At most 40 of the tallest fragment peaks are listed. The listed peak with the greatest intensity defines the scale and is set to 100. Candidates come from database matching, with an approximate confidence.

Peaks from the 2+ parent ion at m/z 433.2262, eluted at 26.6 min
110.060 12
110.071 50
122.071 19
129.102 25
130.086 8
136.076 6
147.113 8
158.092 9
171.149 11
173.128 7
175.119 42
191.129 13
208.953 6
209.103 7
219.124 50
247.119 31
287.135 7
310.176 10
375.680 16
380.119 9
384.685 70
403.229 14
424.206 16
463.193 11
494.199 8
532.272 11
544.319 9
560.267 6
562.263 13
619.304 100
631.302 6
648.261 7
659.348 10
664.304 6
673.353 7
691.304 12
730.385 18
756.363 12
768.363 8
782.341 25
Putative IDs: unidentified
Precursor neutral mass: 864.438 Da

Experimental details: The proteins underwent trypsin digestion. Spectra were acquired by HCD fragmentation; the instrument was Orbitrap Exploris 480.